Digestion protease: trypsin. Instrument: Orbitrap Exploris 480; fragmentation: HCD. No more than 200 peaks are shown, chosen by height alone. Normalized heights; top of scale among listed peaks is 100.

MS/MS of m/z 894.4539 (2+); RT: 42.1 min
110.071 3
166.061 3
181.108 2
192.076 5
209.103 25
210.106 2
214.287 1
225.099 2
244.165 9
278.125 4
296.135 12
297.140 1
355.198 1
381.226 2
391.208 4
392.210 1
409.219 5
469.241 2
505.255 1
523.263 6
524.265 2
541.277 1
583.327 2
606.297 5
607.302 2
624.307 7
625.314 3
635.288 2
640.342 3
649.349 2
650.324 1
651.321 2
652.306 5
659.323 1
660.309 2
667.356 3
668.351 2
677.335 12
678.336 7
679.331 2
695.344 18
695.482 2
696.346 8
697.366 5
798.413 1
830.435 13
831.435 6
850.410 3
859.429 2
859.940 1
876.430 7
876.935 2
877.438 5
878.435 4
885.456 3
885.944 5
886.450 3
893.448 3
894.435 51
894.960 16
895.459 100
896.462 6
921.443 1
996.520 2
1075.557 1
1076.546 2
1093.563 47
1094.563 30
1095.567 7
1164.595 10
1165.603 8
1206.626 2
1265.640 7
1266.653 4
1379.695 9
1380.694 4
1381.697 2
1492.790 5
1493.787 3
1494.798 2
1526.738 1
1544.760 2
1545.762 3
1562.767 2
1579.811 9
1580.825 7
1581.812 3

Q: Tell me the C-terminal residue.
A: K (lysine).

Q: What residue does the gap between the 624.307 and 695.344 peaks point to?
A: Spacing 71.037 -> alanine (A), residue mass 71.037.

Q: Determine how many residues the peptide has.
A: 18 residues.

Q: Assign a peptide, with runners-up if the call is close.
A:
1. AHSLNTAPTPTGGPNQPK (0.99)

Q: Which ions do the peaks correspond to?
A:
| m/z | ion |
|---|---|
| 110.071 | Imm-H |
| 181.108 | a2 |
| 209.103 | b2 |
| 210.106 | b2 isotope |
| 225.099 | HS internal |
| 244.165 | y2 |
| 278.125 | b3-H2O |
| 296.135 | b3 |
| 297.140 | b3 isotope |
| 355.198 | y3-NH3 |
| 381.226 | a4 |
| 391.208 | b4-H2O |
| 392.210 | b4-H2O isotope |
| 409.219 | b4 |
| 469.241 | y4-NH3 |
| 505.255 | b5-H2O |
| 523.263 | b5 |
| 524.265 | b5 isotope |
| 583.327 | y5 |
| 606.297 | b6-H2O |
| 607.302 | b6-H2O isotope |
| 624.307 | b6 |
| 625.314 | b6 isotope |
| 640.342 | y6 |
| 667.356 | a7 |
| 677.335 | b7-H2O |
| 678.336 | b7-H2O isotope |
| 695.344 | b7 |
| 696.346 | b7 isotope |
| 697.366 | y7 |
| 798.413 | y8 |
| 850.410 | y17-NH3²⁺ |
| 876.430 | b9-NH3 |
| 877.438 | b9-NH3 isotope |
| 878.435 | b9-NH3 2nd isotope |
| 885.456 | prec-H2O²⁺ |
| 885.944 | prec-NH3²⁺ |
| 886.450 | prec-NH3²⁺ isotope |
| 996.520 | y10 |
| 1075.557 | y11-H2O |
| 1076.546 | y11-NH3 |
| 1093.563 | y11 |
| 1094.563 | y11 isotope |
| 1095.567 | y11 2nd isotope |
| 1164.595 | y12 |
| 1165.603 | y12 isotope |
| 1265.640 | y13 |
| 1266.653 | y13 isotope |
| 1379.695 | y14 |
| 1380.694 | y14 isotope |
| 1381.697 | y14 2nd isotope |
| 1492.790 | y15 |
| 1493.787 | y15 isotope |
| 1494.798 | y15 2nd isotope |
| 1526.738 | b16-H2O |
| 1544.760 | b16 |
| 1545.762 | b16 isotope |
| 1562.767 | y16-NH3 |
| 1579.811 | y16 |
| 1580.825 | y16 isotope |

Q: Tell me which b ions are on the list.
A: b2, b3, b4, b5, b6, b7 and b16.

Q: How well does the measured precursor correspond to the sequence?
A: m/z (calc) = 894.4554; error = -1.7 ppm.

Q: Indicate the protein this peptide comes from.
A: Aldolase (RL1161, Q1MK52, Rhizobium johnstonii), residues 2 to 19 (not unique: other genes encoding it, 1).